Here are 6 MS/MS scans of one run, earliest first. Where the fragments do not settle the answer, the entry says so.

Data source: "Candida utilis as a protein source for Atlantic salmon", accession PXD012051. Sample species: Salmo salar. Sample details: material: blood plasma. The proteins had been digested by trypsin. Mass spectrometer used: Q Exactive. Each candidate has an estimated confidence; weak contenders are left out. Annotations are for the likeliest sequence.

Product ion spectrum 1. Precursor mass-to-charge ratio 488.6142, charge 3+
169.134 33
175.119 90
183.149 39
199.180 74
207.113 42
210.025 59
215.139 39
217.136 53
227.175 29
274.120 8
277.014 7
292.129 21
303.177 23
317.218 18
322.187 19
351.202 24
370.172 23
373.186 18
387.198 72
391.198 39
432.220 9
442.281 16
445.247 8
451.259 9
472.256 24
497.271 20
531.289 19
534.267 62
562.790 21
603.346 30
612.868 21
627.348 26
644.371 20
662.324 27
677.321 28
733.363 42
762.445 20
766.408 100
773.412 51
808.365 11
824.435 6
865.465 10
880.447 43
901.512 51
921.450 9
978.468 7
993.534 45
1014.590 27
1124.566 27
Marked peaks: {"y3": 317.218, "y7": 880.447, "y8": 993.534, "y8²⁺": 497.271, "y9": 1124.566, "y9²⁺": 562.790, "b2": 227.175, "y7-NH3²⁺": 432.220, "a2": 199.180}
ID: IIIMLYERN(deam)GIK
Assignment confidence: likely, 80%
Lower-ranked matches: other [long shot, 20%]
Measured neutral mass: 1462.821 Da

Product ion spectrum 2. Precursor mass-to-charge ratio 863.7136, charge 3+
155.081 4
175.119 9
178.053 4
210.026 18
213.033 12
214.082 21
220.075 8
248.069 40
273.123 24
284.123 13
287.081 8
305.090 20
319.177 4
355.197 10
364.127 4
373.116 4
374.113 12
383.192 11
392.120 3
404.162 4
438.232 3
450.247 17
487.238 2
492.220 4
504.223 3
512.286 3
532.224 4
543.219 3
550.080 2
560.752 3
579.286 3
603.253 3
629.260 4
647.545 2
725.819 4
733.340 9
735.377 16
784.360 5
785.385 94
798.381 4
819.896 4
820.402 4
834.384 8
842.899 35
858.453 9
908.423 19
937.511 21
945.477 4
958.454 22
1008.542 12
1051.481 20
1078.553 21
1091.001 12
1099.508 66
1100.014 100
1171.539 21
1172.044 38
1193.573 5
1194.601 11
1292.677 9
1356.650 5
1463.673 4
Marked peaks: {"y1": 175.119, "y4": 450.247, "y5": 579.286, "y7": 735.377, "y10": 1078.553, "y11": 1193.573, "y12": 1356.650, "y14²⁺": 785.385, "y15²⁺": 842.899, "y16²⁺": 908.423, "y20²⁺": 1099.508, "y22²⁺": 1171.539, "b2": 248.069, "b3": 305.090, "b4": 392.120, "y15-NH3²⁺": 834.384, "y20-NH3²⁺": 1091.001, "b3-H2O": 287.081, "b4-H2O": 374.113, "a2": 220.075, "a4": 364.127, "internal-PG": 155.081, "internal-PGE": 284.123, "internal-PGEV": 383.192, "internal-N(deam)GRY": 492.220, "internal-PGEVMN(deam)": 629.260, "y20²⁺+i": 1100.014, "y22²⁺+i": 1172.044}
ID: SC(cam)GSPGEVMN(deam)GRYDLTEGVEFGAR
Assignment confidence: near certain, 99%
Modifications: carbamidomethylation on C2 and deamidation on N10 | Elemental formula: C107H165N31O40S2 | Calculated monoisotopic mass: 2588.1272 Da | Precursor error: -3.2 ppm | Explained intensity: 69% | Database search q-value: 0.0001 | Protein: C4b-binding protein alpha chain-like isoform X1 (LOC106612146, A0ABM3FA09) | Residues: 90-113 | Measured neutral mass: 2588.119 Da

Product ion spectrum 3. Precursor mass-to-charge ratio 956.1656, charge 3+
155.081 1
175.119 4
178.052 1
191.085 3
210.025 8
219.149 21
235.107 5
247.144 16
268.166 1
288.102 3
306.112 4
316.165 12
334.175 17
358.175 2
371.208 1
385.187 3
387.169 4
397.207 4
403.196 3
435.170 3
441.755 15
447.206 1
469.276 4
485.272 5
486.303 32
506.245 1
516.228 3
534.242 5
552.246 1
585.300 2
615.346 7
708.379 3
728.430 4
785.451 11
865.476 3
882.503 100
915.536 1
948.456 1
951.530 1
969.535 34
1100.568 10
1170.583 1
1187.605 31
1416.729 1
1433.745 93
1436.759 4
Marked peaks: {"y1": 175.119, "y4": 486.303, "y5": 615.346, "y6": 728.430, "y7": 785.451, "y8": 882.503, "y8²⁺": 441.755, "y4-NH3": 469.276, "y8-NH3": 865.476, "y19-NH3²⁺": 1100.568, "internal-PGL": 268.166, "internal-VFS-H2O": 316.165, "internal-VFS": 334.175, "internal-MTPG": 387.169, "internal-PGLE": 397.207}
ID: TIYTPASTVYYRVFSMTPGLEPLTR with an M+3 precursor
Assignment confidence: very likely, 90%
Modifications: none | Elemental formula: C132H203N31O38S | Calculated monoisotopic mass: 2862.4626 Da | Explained intensity: 46% | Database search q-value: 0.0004 | Protein: Complement C3 (LOC106605128, A0ABM3ETF7) | Residues: 140-164 | Measured neutral mass: 2865.475 Da (M+3 peak)

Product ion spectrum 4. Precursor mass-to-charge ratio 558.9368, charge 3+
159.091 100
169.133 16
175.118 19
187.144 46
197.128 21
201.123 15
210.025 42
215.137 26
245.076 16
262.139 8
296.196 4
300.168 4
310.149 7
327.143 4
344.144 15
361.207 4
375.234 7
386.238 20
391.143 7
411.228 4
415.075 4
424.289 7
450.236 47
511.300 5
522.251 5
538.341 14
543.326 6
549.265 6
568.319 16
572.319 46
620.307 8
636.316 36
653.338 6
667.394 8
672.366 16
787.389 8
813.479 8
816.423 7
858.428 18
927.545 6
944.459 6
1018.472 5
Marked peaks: {"y1": 175.118, "y3": 375.234, "y5": 543.326, "y6": 672.366, "y7": 787.389, "y8": 858.428, "y9": 1018.472, "b2": 215.137, "b2-H2O": 197.128, "b3-H2O": 296.196, "b4-H2O": 411.228, "a2": 187.144, "internal-VDE": 344.144}
ID: TLVDEVC(cam)ADES(-h2o)VLSR
Assignment confidence: likely, 65%
Lower-ranked matches: TLVDEVC(cam)ADE(-h2o)SVLSR [long shot, 10%]; TLVDEVC(cam)AD(-h2o)ESVLSR [long shot, 10%]; other [long shot, 15%]
The site of the modification is ambiguous.
Measured neutral mass: 1673.789 Da

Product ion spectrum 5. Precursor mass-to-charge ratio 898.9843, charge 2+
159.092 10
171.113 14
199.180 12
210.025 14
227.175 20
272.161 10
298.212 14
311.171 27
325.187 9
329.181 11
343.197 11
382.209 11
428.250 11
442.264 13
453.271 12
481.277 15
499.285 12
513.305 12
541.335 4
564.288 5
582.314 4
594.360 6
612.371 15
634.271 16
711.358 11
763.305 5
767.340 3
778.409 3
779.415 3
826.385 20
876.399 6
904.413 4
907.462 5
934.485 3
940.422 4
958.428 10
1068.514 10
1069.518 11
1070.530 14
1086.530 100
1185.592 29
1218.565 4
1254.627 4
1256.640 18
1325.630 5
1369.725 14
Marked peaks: {"y5": 634.271, "y6": 763.305, "y7": 876.399, "y9": 1086.530, "y10": 1185.592, "y11": 1256.640, "y12": 1369.725, "b2": 171.113, "b5": 428.250, "b6": 541.335, "b7": 612.371, "y9-H2O": 1068.514, "y9-NH3": 1069.518, "b7-H2O": 594.360, "internal-LL-CO": 199.180, "internal-LL": 227.175, "internal-SAL": 272.161, "internal-SALA": 343.197, "internal-PLLE": 453.271, "internal-PLLEE": 582.314, "internal-PLLEEE": 711.358, "y9-NH3+i": 1070.530}
ID: GIVSALAVPLLEEENN(deam)K
Assignment confidence: likely, 65%
Lower-ranked matches: GIVSALAVPLLEEEN(deam)NK [long shot, 30%]
The site of the modification is ambiguous.
Measured neutral mass: 1795.954 Da

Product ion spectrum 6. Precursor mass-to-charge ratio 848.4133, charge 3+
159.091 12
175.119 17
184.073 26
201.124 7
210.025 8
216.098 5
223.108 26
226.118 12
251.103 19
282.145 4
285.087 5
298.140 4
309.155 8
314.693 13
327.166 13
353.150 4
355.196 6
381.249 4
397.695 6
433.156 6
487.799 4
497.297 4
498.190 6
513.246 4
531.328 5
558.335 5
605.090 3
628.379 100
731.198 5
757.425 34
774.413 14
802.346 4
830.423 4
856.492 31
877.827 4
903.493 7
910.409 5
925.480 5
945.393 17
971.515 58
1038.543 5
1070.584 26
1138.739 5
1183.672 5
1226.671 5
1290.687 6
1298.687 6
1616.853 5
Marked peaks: {"y1": 175.119, "y5": 531.328, "y6": 628.379, "y6²⁺": 314.693, "y7": 757.425, "y8": 856.492, "y9": 971.515, "y10": 1070.584, "y11": 1183.672, "y12": 1298.687, "b2": 251.103, "b7": 910.409, "a2": 223.108, "internal-PQ": 226.118, "internal-PQT-H2O": 309.155, "internal-PQT": 327.166, "internal-PSGL": 355.196, "internal-PQTW": 513.246, "W immonium": 159.091}
ID: SYFPQTWM(ox)WDIVDVEPSGLVR with an M+2 precursor
Assignment confidence: likely, 80%
Lower-ranked matches: SYFPQTWMW(ox)DIVDVEPSGLVR with an M+2 precursor [long shot, 15%]
The site of the modification is ambiguous.
Protein: Complement C4-B (LOC106581002, A0A1S3NRS7) | Residues: 769-789 | Measured neutral mass: 2542.218 Da (M+2 peak)